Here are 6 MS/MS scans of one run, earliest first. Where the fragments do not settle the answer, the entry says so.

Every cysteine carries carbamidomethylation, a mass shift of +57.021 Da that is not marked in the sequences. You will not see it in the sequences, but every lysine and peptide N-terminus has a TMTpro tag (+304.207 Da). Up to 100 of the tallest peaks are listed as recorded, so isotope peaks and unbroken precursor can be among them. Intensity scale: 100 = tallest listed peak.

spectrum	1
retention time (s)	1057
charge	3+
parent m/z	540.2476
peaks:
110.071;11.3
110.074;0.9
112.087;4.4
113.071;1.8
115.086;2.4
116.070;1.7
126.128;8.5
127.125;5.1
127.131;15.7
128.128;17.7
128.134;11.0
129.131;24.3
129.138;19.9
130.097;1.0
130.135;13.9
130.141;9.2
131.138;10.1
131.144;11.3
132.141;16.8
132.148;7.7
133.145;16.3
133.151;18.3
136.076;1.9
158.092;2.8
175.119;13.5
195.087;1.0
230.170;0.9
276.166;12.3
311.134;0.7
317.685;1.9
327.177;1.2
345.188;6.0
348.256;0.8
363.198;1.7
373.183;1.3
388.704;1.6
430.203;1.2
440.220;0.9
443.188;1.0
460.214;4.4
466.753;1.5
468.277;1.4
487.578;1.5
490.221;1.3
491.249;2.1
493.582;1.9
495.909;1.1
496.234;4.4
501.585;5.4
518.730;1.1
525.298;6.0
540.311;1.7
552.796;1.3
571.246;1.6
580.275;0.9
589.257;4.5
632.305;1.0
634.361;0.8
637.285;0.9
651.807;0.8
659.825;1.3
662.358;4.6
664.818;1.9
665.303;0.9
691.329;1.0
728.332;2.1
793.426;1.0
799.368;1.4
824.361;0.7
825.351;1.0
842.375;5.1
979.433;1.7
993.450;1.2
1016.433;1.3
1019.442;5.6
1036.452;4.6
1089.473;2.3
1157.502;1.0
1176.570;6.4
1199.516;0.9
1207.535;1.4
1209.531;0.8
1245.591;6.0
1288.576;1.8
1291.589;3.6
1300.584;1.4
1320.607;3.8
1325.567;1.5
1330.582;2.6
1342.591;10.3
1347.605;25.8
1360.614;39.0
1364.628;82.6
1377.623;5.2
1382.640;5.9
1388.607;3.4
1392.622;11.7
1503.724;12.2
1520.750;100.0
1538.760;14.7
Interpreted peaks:
ion	m/z
y(1) +R	175.119
y(2) +T	276.166
b(1) +Y	468.277
b(2) +G	525.298
b(3) +H	662.358
b(4)^2 +N	388.704
b(5)^2 +R	466.753
b(7) +ED	1176.570
y(1)-NH3	158.092
y(3)-H3PO4	345.188
y(4)-H3PO4	460.214
y(5)-H3PO4	589.257
y(6)-H3PO4^2	373.183
y(7)-H3PO4^2	430.203
b(7)-NH3^2	580.275
b(8)-H3PO4	1245.591
b(8)-H2O	1325.567
a(3)	634.361
H immonium	110.071
R-NH3 immonium	112.087
Y immonium	136.076
reporter	126.128
reporter	127.125
reporter	127.131
reporter	128.128
reporter	128.134
reporter	129.131
reporter	129.138
reporter	130.135
reporter	130.141
reporter	131.138
reporter	131.144
reporter	132.141
reporter	132.148
reporter	133.145
reporter	133.151
Peptide: YGHNREDS[Phospho]TR
Chance of being right: 90%
Runners-up: YGHNREDST[Phospho]R (5%)
Same sequence; the site is what is uncertain.
Chemical formula: C57[13C]7H101N20[15N]2O25P
Explained intensity: 43%
Bond coverage: 8 of 9
Protein match: LMBR1 domain containing 2 (Lmbrd2, D3ZUP8)
Observed mass: 1617.721 Da

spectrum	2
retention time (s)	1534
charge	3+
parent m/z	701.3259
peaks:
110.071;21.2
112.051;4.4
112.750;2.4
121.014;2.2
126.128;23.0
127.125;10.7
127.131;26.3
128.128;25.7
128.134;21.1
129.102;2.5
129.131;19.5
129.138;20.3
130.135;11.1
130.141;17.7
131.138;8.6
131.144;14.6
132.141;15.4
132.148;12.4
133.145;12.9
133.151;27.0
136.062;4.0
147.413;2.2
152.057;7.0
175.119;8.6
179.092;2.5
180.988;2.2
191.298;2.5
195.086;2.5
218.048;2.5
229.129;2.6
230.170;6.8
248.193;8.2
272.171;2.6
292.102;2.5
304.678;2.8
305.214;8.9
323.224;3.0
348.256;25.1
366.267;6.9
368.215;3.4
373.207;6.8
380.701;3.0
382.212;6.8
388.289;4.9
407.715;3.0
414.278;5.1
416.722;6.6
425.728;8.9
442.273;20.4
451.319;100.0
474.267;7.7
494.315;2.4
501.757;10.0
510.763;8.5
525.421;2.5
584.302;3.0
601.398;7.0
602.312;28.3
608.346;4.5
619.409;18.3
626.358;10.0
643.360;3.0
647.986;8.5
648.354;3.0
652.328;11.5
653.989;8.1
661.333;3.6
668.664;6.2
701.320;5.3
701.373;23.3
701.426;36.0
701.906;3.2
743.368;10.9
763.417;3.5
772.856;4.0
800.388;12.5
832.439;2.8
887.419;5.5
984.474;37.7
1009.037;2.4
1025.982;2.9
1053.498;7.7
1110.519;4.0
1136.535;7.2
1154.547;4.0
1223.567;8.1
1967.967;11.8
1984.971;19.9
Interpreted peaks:
ion	m/z
y(1) +R	175.119
y(4) +EVA	474.267
y(7) +PGD	743.368
y(8) +G	800.388
y(9) +S	887.419
y(10) +P	984.474
b(1) +H	442.273
b(3) +PS	626.358
b(4) +H	763.417
b(4)^2	382.212
b(5)^2 +S	425.728
y(2)-NH3	229.129
y(11)-H3PO4	1053.498
y(12)-H3PO4	1154.547
b(3)-H2O	608.346
b(3)-H2O^2	304.678
b(4)-H2O^2	373.207
b(5)-H2O	832.439
b(5)-H2O^2	416.722
b(7)-H3PO4^2	510.763
a(1)	414.278
precursor-H3PO4^3	668.664
H immonium	110.071
intact tag	305.214
reporter	126.128
reporter	127.125
reporter	127.131
reporter	128.128
reporter	128.134
reporter	129.131
reporter	129.138
reporter	130.135
reporter	130.141
reporter	131.138
reporter	131.144
reporter	132.141
reporter	132.148
reporter	133.145
reporter	133.151
Peptide: HPSHSTS[Phospho]PSGPGDEVAR
Chance of being right: 98%
Chemical formula: C78[13C]7H134N25[15N]2O33P
Explained intensity: 52%
Bond coverage: 10 of 16
Protein match: Arfaptin-2 (Arfip2, Q6AY65)
Observed mass: 2100.956 Da

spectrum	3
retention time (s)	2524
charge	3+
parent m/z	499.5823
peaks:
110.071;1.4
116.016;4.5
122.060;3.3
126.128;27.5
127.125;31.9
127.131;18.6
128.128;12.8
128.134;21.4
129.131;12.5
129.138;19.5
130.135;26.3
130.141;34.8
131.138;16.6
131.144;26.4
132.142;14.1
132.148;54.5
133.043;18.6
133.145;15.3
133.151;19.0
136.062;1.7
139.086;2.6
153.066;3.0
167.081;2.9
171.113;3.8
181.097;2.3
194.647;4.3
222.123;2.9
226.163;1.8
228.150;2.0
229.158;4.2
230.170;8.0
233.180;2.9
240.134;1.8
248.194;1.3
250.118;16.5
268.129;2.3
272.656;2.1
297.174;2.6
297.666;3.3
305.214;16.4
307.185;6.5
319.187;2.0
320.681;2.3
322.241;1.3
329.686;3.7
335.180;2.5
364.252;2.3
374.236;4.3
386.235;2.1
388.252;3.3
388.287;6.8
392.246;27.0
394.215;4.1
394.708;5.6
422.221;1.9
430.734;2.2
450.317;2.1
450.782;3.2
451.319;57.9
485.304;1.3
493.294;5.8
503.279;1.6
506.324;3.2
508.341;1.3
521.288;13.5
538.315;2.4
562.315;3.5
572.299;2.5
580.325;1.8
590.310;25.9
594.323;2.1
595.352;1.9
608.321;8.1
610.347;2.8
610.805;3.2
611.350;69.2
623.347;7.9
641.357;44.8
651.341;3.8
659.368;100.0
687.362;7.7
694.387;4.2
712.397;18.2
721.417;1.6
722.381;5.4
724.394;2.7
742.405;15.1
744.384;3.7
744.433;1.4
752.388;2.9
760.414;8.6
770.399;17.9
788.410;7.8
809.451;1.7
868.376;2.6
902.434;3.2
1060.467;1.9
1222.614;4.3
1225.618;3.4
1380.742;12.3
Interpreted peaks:
ion	m/z
y(1) +K	451.319
y(1)^2	226.163
y(2) +C	611.350
y(3) +T	712.397
y(4) +P	809.451
b(1) +S	392.246
b(2) +E	521.288
y(2)-NH3	594.323
y(2)-NH3^2	297.666
y(3)-H2O	694.387
b(2)-H2O	503.279
b(3)-H3PO4	590.310
b(4)-H3PO4	687.362
b(5)-H3PO4	788.410
b(5)-H2O	868.376
a(1)	364.252
a(2)	493.294
C(cam) immonium	133.043
intact tag	305.214
reporter	126.128
reporter	127.125
reporter	127.131
reporter	128.128
reporter	128.134
reporter	129.131
reporter	129.138
reporter	130.135
reporter	130.141
reporter	131.138
reporter	131.144
reporter	132.142
reporter	132.148
reporter	133.145
reporter	133.151
Peptide: SES[Phospho]PTCK
Chance of being right: 99%
Chemical formula: C47[13C]14H104N11[15N]4O23PS
Explained intensity: 61%
Bond coverage: 6 of 6
Protein match: FXYD domain-containing ion transport regulator 7 (Fxyd7, P59649)
Observed mass: 1495.725 Da

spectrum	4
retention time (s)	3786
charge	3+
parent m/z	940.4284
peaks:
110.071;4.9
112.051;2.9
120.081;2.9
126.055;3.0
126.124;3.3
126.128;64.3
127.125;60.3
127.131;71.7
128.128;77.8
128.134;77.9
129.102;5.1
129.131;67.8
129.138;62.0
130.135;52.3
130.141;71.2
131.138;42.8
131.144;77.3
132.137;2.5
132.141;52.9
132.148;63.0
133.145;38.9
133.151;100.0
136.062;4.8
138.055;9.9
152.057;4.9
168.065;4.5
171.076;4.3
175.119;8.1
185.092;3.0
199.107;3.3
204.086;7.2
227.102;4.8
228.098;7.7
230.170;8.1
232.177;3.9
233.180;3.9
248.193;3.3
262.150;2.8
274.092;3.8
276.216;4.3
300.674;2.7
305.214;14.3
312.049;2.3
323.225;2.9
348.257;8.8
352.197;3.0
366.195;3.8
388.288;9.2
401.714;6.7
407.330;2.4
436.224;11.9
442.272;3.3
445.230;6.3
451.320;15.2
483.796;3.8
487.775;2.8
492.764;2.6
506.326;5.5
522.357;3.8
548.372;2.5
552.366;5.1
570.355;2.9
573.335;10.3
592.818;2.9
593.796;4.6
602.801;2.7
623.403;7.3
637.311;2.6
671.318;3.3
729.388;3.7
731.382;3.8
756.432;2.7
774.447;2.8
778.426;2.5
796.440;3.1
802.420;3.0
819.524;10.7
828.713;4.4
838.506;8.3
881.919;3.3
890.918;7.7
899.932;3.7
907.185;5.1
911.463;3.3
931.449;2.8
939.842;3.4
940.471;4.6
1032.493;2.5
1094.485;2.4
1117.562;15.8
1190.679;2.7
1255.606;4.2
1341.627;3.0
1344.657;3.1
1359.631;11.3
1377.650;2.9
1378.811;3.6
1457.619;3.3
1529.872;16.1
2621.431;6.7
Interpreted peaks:
ion	m/z
y(1) +R	175.119
y(2) +S	262.150
y(5) +PTL	573.335
y(13)	1457.619
b(1) +H	442.272
b(3)^2 +TG	300.674
b(4) +M	731.382
b(4)^2	366.195
b(5) +A	802.420
b(5)^2	401.714
b(6)^2 +S	445.230
b(8) +ID	1117.562
b(9)^2 +S	602.801
y(7)-H3PO4	729.388
y(9)-H3PO4	931.449
y(10)-H3PO4	1032.493
y(13)-H3PO4	1359.631
b(6)-H2O^2	436.224
b(7)-H2O^2	492.764
b(9)-H2O^2	593.796
b(10)-H2O^2	637.311
b(11)-H2O	1344.657
H immonium	110.071
intact tag	305.214
reporter	126.124
reporter	126.128
reporter	127.125
reporter	127.131
reporter	128.128
reporter	128.134
reporter	129.131
reporter	129.138
reporter	130.135
reporter	130.141
reporter	131.138
reporter	131.144
reporter	132.137
reporter	132.141
reporter	132.148
reporter	133.145
reporter	133.151
Peptide: HTGMASIDSSAPETTSDSS[Phospho]PTLSR
Chance of being right: 80%
Runners-up: HTGMASIDSSAPETTSDS[Phospho]SPTLSR (20%)
Same sequence; the site is what is uncertain.
Protein match: Zinc finger, SWIM-type containing 8 (Zswim8, A0A8I6B124)
Observed mass: 2818.263 Da

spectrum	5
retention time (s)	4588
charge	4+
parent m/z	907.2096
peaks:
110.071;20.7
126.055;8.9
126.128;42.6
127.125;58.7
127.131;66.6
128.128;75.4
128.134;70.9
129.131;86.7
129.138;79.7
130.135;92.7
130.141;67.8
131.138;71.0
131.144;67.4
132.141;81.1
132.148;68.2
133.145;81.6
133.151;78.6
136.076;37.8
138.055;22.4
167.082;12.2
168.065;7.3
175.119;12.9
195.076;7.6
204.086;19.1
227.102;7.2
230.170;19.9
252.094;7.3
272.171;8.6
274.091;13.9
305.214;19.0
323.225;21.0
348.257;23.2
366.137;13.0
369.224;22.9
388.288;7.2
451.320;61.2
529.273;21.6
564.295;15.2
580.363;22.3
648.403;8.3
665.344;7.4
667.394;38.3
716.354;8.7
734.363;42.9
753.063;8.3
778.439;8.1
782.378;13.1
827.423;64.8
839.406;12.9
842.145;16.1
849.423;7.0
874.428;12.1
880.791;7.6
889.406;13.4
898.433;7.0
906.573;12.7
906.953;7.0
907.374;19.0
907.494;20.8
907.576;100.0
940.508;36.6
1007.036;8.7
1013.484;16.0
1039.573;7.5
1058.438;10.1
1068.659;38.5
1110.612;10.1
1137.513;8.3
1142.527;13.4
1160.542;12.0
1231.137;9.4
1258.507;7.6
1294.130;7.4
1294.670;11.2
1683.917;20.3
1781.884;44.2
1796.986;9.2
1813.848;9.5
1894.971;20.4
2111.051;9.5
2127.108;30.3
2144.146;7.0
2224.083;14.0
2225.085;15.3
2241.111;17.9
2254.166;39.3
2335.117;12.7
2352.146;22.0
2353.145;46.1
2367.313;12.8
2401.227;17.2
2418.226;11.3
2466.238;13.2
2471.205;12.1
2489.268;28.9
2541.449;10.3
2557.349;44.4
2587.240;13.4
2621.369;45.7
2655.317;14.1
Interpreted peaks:
ion	m/z
y(1) +K	451.320
y(2) +E	580.363
y(3) +S	667.394
y(4) +C	827.423
y(5) +I	940.508
y(6) +V	1039.573
y(7) +A	1110.612
b(13)	1781.884
b(14) +I	1894.971
b(16) +SE	2111.051
b(18) +NQ	2353.145
b(19)^3 +Y	839.406
b(20) +A	2587.240
b(20)^2	1294.130
b(7)-H3PO4	1068.659
b(13)-H3PO4	1683.917
b(14)-H3PO4	1796.986
b(16)-H3PO4^2	1007.036
b(17)-H3PO4	2127.108
b(18)-H2O	2335.117
b(19)-H3PO4	2418.226
b(20)-H3PO4	2489.268
b(21)-H3PO4^2	1294.670
Y immonium	136.076
intact tag	305.214
reporter	126.128
reporter	127.125
reporter	127.131
reporter	128.128
reporter	128.134
reporter	129.131
reporter	129.138
reporter	130.135
reporter	130.141
reporter	131.138
reporter	131.144
reporter	132.141
reporter	132.148
reporter	133.145
reporter	133.151
Peptide: RRPVSVS[Phospho]PSSSQEISENQYAVICSEK
Chance of being right: 65%
Runners-up: RRPVSVSPSSS[Phospho]QEISENQYAVICSEK (10%); RRPVS[Phospho]VSPSSSQEISENQYAVICSEK (5%); RRPVSVSPSS[Phospho]SQEISENQYAVICSEK (5%)
Same sequence; the site is what is uncertain.
Protein match: Syntaxin-binding protein 5 (Stxbp5, Q9WU70)
Observed mass: 3624.809 Da

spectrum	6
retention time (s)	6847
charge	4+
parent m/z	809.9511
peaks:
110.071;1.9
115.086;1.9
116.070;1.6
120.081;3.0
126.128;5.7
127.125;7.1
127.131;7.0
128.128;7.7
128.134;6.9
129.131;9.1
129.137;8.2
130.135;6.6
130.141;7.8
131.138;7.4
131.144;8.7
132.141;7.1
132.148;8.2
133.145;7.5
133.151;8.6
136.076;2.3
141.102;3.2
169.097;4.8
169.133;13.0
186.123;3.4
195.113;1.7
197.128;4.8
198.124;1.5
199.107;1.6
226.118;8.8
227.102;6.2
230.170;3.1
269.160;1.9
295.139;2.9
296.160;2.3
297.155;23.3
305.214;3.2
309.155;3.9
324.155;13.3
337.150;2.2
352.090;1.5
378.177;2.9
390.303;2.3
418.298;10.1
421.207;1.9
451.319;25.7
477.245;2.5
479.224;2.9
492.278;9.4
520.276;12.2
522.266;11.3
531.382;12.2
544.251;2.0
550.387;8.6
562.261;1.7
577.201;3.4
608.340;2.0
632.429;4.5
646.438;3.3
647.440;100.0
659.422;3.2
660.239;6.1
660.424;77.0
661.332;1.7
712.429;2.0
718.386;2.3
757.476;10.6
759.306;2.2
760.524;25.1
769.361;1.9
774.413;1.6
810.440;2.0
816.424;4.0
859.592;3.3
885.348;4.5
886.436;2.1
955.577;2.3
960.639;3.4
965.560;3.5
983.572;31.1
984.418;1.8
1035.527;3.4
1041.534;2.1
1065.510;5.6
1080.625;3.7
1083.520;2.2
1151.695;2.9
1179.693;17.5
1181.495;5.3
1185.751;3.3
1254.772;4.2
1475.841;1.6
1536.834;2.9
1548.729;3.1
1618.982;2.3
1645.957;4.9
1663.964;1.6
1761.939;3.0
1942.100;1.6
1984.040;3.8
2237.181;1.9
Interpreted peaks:
ion	m/z
y(1) +K	451.319
y(2) +V	550.387
y(3) +P	647.440
y(4) +L	760.524
y(5) +V	859.592
y(6) +T	960.639
y(8) +PQ	1185.751
y(11) +PSS[Phospho]	1536.834
y(13) +PQ	1761.939
b(1) +L	418.298
b(2) +L	531.382
b(3) +E	660.424
b(4) +P	757.476
b(6) +PE	983.572
b(7) +P	1080.625
b(8) +V	1179.693
b(11) +PAQ	1475.841
y(9)-H3PO4	1254.772
y(13)-H3PO4	1663.964
y(18)-NH3	2237.181
b(6)-H2O	965.560
a(1)	390.303
a(3)	632.429
a(6)	955.577
a(8)	1151.695
PA-CO internal	141.102
PA internal	169.097
PV-CO internal	169.133
PP internal	195.113
PV internal	197.128
QP-CO internal	198.124
EP-CO internal	199.107
QP internal	226.118
EP internal	227.102
PAQ internal	297.155
EPP internal	324.155
PSS[Phospho] internal	352.090
PPEP internal	421.207
PPEPV internal	520.276
PAQPQ internal	522.266
PQPSS[Phospho] internal	577.201
intact tag	305.214
reporter	126.128
reporter	127.125
reporter	127.131
reporter	128.128
reporter	128.134
reporter	129.131
reporter	129.137
reporter	130.135
reporter	130.141
reporter	131.138
reporter	131.144
reporter	132.141
reporter	132.148
reporter	133.145
reporter	133.151
Peptide: LLEPPEPVPAQPQPSS[Phospho]PQTVLPVK
Chance of being right: 95%
Chemical formula: C133[13C]14H241N30[15N]4O44P
Explained intensity: 82%
Bond coverage: 16 of 23
Observed mass: 3235.775 Da

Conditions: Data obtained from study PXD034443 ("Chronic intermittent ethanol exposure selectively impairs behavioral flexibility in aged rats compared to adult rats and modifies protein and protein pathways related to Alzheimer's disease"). The sample material stems from Rattus norvegicus. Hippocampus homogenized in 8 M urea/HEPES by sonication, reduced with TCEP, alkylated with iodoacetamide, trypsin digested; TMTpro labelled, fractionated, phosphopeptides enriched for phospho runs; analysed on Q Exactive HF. Recorded for this sample: material: hippocampus; time: aged (70 weeks old at start); extract: phosphopeptide enrichment; tmt mix: ethanol gavage and water gavage rats; fraction: 4. Digestion of the proteins employed trypsin. The instrument was Q Exactive HF.